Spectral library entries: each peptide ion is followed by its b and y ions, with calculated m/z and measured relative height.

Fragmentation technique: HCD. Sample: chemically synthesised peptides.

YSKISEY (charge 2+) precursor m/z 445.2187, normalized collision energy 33
> (182.081 : 100) "y1"
> (251.103 : 9) "b2"
> (311.124 : 4) "y2"
> (379.198 : 9) "b3"
> (398.156 : 8) "y3"
> (492.282 : 13) "b4"
> (511.240 : 6) "y4"
> (579.314 : 7) "b5"
> (639.335 : 21) "y5"
> (708.356 : 17) "b6"
> (726.367 : 47) "y6"

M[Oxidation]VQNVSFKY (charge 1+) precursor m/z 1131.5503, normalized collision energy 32
> (247.111 : 34) "b2"
> (310.176 : 32) "y2"
> (375.170 : 50) "b3"
> (457.245 : 22) "y3"
> (489.213 : 70) "b4"
> (544.277 : 55) "y4"
> (588.281 : 100) "b5"
> (643.345 : 25) "y5"
> (675.313 : 17) "b6"
> (757.388 : 28) "y6"
> (822.381 : 6) "b7"
> (885.446 : 29) "y7"
> (984.515 : 13) "y8"

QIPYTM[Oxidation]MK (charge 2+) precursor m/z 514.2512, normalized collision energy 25
> (242.150 : 26) "b2"
> (393.680 : 87) "y6++"
> (425.189 : 2) "y3"
> (526.236 : 5) "y4"
> (689.300 : 4) "y5"
> (786.352 : 100) "y6"

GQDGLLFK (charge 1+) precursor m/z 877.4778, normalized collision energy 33
> (147.113 : 32) "y1"
> (186.087 : 15) "b2"
> (294.181 : 79) "y2"
> (301.114 : 21) "b3"
> (358.136 : 19) "b4"
> (407.265 : 100) "y3"
> (471.220 : 57) "b5"
> (520.349 : 15) "y4"
> (577.371 : 68) "y5"
> (584.304 : 26) "b6"
> (692.398 : 34) "y6"
> (731.372 : 11) "b7"

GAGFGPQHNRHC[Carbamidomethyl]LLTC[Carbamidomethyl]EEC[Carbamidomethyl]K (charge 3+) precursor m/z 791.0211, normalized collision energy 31
> (129.066 : 7) "b2"
> (147.113 : 37) "y1"
> (186.087 : 31) "b3"
> (307.143 : 64) "y2"
> (390.177 : 7) "b5"
> (580.279 : 10) "b11++"
> (615.289 : 10) "b7"
> (660.294 : 11) "b12++"
> (675.286 : 12) "y10++"
> (716.836 : 25) "b13++"
> (773.378 : 63) "b14++"
> (810.358 : 37) "y12++"
> (823.902 : 11) "b15++"
> (826.307 : 34) "y6"
> (878.887 : 42) "y13++"
> (939.391 : 11) "y7"
> (968.439 : 29) "b17++"
> (991.443 : 54) "y15++"
> (1019.954 : 100) "y16++"
> (1032.960 : 68) "b18++"
> (1052.475 : 9) "y8"
> (1093.488 : 10) "y17++"
> (1112.975 : 10) "b19++"
> (1121.999 : 13) "y18++"
> (1212.506 : 13) "y9"

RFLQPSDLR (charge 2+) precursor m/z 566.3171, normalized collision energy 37
> (175.119 : 43) "y1"
> (288.203 : 100) "y2"
> (304.177 : 3) "b2"
> (417.261 : 6) "b3"
> (545.319 : 24) "b4"
> (587.315 : 19) "y5"
> (715.373 : 5) "y6"
> (729.404 : 5) "b6"
> (844.431 : 76) "b7"
> (957.515 : 6) "b8"
> (975.526 : 16) "y8"

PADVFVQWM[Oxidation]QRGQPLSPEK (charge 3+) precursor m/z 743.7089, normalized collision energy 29
> (147.113 : 13) "y1"
> (169.097 : 39) "b2"
> (187.108 : 4) "y3++"
> (276.155 : 4) "y2"
> (284.124 : 100) "b3"
> (373.208 : 62) "y3"
> (383.193 : 43) "b4"
> (460.240 : 26) "y4"
> (506.283 : 2) "y9++"
> (530.261 : 21) "b5"
> (570.312 : 3) "y10++"
> (629.329 : 8) "b6"
> (643.830 : 6) "y11++"
> (670.377 : 26) "y6"
> (736.869 : 16) "y12++"
> (757.388 : 4) "b7"
> (780.375 : 7) "b13++"
> (800.899 : 27) "y13++"
> (850.433 : 35) "y14++"
> (855.457 : 3) "y8"
> (885.443 : 1) "b15++"
> (923.967 : 55) "y15++"
> (928.959 : 3) "b16++"
> (943.467 : 1) "b8"
> (973.501 : 14) "y16++"
> (1031.015 : 39) "y17++"
> (1066.533 : 28) "y18++"
> (1139.617 : 1) "y10"
> (1286.652 : 1) "y11"
> (1472.731 : 3) "y12"

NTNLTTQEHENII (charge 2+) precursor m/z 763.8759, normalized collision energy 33
> (132.102 : 6) "y1"
> (216.098 : 100) "b2"
> (245.186 : 7) "y2"
> (330.141 : 23) "b3"
> (443.225 : 17) "b4"
> (544.273 : 5) "b5"
> (625.330 : 11) "y5"
> (641.787 : 4) "b11++"
> (754.373 : 5) "y6"
> (882.432 : 6) "y7"
> (983.479 : 17) "y8"
> (1039.480 : 5) "b9"
> (1084.527 : 33) "y9"
> (1168.523 : 6) "b10"
> (1197.611 : 9) "y10"
> (1282.566 : 9) "b11"
> (1311.654 : 8) "y11"

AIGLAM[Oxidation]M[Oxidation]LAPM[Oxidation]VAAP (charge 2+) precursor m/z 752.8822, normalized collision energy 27
> (116.071 : 42) "y1"
> (187.108 : 38) "y2"
> (242.150 : 6) "b3"
> (355.234 : 6) "b4"
> (504.249 : 9) "y5"
> (601.301 : 6) "y6"
> (833.426 : 17) "b8"
> (904.463 : 100) "b9"
> (1001.516 : 27) "b10"
> (1148.551 : 36) "b11"
> (1318.657 : 6) "b13"

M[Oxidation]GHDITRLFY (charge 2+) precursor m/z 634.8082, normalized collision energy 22
> (182.081 : 21) "y1"
> (329.150 : 10) "y2"
> (342.123 : 11) "b3"
> (414.195 : 4) "b7++"
> (442.234 : 4) "y3"
> (457.150 : 11) "b4"
> (470.737 : 28) "b8++"
> (532.780 : 92) "y8++"
> (544.271 : 100) "b9++"
> (570.234 : 13) "b5"
> (598.335 : 7) "y4"
> (699.382 : 13) "y5"
> (812.466 : 11) "y6"
> (927.493 : 25) "y7"
> (940.467 : 15) "b8"
> (1087.535 : 6) "b9"
> (1121.574 : 4) "y9"

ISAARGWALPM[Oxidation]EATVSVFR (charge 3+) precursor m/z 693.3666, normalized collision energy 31
> (175.119 : 7) "y1"
> (201.123 : 6) "b2"
> (322.187 : 3) "y2"
> (407.222 : 5) "b8++"
> (421.256 : 3) "y3"
> (463.764 : 2) "b9++"
> (499.299 : 2) "b5"
> (508.288 : 18) "y4"
> (512.290 : 3) "b10++"
> (528.263 : 3) "y9++"
> (556.320 : 1) "b6"
> (576.790 : 100) "y10++"
> (585.808 : 3) "b11++"
> (607.356 : 15) "y5"
> (633.332 : 5) "y11++"
> (650.329 : 3) "b12++"
> (708.404 : 32) "y6"
> (742.399 : 5) "b7"
> (779.441 : 24) "y7"
> (813.437 : 44) "b8"
> (908.484 : 33) "y8"
> (926.521 : 100) "b9"
> (939.488 : 6) "y17++"
> (983.004 : 8) "y18++"
> (1055.519 : 10) "y9"
> (1152.572 : 18) "y10"